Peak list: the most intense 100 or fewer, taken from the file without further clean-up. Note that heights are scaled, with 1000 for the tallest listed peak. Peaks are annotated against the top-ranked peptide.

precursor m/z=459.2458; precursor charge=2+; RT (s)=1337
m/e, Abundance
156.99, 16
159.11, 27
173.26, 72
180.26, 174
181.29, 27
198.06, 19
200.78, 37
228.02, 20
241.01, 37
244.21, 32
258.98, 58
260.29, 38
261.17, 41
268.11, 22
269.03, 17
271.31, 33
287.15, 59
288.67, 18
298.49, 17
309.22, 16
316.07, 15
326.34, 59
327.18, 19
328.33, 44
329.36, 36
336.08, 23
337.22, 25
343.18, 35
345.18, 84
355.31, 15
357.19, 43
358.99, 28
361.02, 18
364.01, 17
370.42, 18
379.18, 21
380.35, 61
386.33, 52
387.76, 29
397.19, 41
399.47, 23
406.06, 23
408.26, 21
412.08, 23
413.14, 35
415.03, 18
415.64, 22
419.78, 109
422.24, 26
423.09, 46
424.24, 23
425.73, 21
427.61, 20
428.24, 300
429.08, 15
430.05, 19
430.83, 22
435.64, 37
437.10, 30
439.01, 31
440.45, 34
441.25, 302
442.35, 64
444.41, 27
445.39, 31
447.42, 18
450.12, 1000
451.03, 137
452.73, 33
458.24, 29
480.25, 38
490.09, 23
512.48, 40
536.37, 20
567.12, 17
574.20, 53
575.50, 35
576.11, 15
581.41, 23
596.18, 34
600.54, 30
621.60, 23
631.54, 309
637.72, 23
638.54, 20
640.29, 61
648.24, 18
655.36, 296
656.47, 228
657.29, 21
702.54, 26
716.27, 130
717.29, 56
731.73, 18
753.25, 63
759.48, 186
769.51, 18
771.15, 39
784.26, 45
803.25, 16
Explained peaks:
m/z 260.29: y2 +LK
m/z 631.54: y5 +GWQ
m/z 759.48: y7 +GA
m/z 287.15: b4
m/z 640.29: b7-H2O
m/z 450.12: p-H2O²⁺
ID: GTGAGWQLK 0.99
Chemical formula: C41H64N12O12
Theoretical neutral mass: 916.4767 Da
Error: +0.4 ppm
Bonds covered: 3 of 8
From protein: Cell surface protein, CscB family (lp_3414, F9UU93)
Species: Lactiplantibacillus plantarum
Measured neutral mass: 916.477 Da
Order taken from the database: G1-T2, G3-A4, G5-Q7, L8-K9

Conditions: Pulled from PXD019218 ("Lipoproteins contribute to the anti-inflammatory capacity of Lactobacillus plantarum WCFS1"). Sample: Lactiplantibacillus plantarum WCFS1. Lactobacillus plantarum WCFS1 wild type and its lgt (prolipoprotein diacylglyceryl transferase) deletion mutant were compared by proteomics of culture supernatant proteins. The aim was to see how loss of lipoprotein acylation changes the secreted proteins, including release of lipoproteins. Sample conditions: strain: WCFS1; material: culture supernatant proteins; medium: chemically defined medium; extract: TCA precipitation, SDS-PAGE gel slices; genotype: lgt deletion mutant; fraction: gel slice 2. enzyme=trypsin. Spectra from LTQ Orbitrap, fragmentation method CID. Fragment m/z values are accurate only to about 0.5.